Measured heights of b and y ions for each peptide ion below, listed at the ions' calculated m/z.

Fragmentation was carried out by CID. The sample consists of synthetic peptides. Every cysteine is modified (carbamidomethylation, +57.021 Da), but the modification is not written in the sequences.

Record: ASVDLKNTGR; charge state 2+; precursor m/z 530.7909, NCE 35
159.076 5 b(2)
175.119 4 y(1)
232.140 5 y(2)
258.145 3 b(3)
288.167 4 y(5)++
333.188 14 y(3)
344.709 38 y(6)++
373.172 35 b(4)
402.222 52 y(7)++
415.224 4 b(8)++
443.735 3 b(9)++
447.231 100 y(4)
451.756 87 y(8)++
486.256 27 b(5)
495.272 59 y(9)++
575.326 91 y(5)
614.351 3 b(6)
688.410 73 y(6)
728.394 5 b(7)
803.437 58 y(7)
829.441 3 b(8)
886.463 4 b(9)
902.505 9 y(8)

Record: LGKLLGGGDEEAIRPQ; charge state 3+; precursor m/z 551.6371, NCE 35
244.129 23 y(2)
292.679 5 y(5)++
299.208 2 b(3)
400.230 65 y(3)
406.237 14 b(9)++
412.292 9 b(4)
421.722 5 y(7)++
470.759 14 b(10)++
479.235 2 y(8)++
507.746 5 y(9)++
513.314 81 y(4)
525.376 28 b(5)
535.280 35 b(11)++
536.257 21 y(10)++
564.768 7 y(11)++
570.798 40 b(12)++
582.397 7 b(6)
584.352 70 y(5)
621.310 5 y(12)++
627.340 19 b(13)++
639.419 7 b(7)
677.852 7 y(13)++
696.440 12 b(8)
705.391 100 b(14)++
713.394 23 y(6)
741.899 7 y(14)++
753.917 12 b(15)++
770.410 9 y(15)++
811.467 12 b(9)
842.437 7 y(7)
940.510 9 b(10)
957.464 2 y(8)
1069.552 2 b(11)
1140.589 7 b(12)

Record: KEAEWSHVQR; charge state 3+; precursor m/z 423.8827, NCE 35
129.576 5 b(2)++
175.119 7 y(1)
201.627 3 y(3)++
258.145 2 b(2)
270.156 24 y(4)++
303.178 23 y(2)
313.672 9 y(5)++
322.656 1 b(5)++
402.246 47 y(3)
406.712 34 y(6)++
434.701 13 b(7)++
458.225 6 b(4)
471.233 8 y(7)++
484.235 7 b(8)++
506.752 71 y(8)++
539.305 24 y(4)
548.265 2 b(9)++
571.273 100 y(9)++
626.337 16 y(5)
644.304 1 b(5)
731.336 5 b(6)
812.416 8 y(6)
868.395 1 b(7)
941.459 2 y(7)
967.463 1 b(8)

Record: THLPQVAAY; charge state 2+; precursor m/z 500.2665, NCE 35
182.081 23 y(1)
239.114 1 b(2)
253.118 17 y(2)
324.155 7 y(3)
352.198 3 b(3)
374.211 13 b(7)++
409.730 100 b(8)++
423.224 5 y(4)
577.309 7 b(5)
648.335 4 y(6)
676.378 17 b(6)
747.415 30 b(7)
818.452 58 b(8)